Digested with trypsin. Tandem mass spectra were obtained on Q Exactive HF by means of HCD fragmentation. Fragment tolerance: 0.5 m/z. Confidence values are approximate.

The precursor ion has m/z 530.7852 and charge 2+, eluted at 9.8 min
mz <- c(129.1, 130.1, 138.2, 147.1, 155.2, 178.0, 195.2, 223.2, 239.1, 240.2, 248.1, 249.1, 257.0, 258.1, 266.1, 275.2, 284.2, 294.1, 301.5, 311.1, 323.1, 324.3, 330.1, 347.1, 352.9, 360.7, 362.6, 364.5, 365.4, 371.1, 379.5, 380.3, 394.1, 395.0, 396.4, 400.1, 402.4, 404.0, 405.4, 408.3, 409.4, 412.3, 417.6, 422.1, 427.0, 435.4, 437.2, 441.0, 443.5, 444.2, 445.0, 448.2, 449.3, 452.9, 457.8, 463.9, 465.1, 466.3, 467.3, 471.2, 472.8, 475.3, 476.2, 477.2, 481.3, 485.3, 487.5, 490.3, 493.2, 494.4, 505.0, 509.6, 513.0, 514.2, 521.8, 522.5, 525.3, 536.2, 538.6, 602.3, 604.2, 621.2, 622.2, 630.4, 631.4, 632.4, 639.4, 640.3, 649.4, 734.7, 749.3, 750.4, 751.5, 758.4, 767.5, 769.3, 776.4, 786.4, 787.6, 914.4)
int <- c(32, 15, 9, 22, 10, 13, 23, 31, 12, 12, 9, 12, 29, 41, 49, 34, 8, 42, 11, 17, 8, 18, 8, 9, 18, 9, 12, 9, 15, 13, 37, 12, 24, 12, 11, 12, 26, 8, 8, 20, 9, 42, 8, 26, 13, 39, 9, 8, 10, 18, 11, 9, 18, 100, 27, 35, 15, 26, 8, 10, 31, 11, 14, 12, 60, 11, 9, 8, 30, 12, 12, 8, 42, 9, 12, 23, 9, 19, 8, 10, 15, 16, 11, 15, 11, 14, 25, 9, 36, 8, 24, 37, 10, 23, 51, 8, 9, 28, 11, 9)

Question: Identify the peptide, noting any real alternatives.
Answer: {"VGHQNLHQK": "confident"}

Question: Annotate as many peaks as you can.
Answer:
129.1	a2
147.1	y1
266.1	a3
275.2	y2
294.1	b3
412.3	y3
452.9	y7 2+
481.3	y8 2+
521.8	prec-H2O 2+
525.3	y4
536.2	b5
639.4	y5
640.3	y5 13C
649.4	b6
767.5	y6
769.3	b7-NH3
786.4	b7
787.6	b7 13C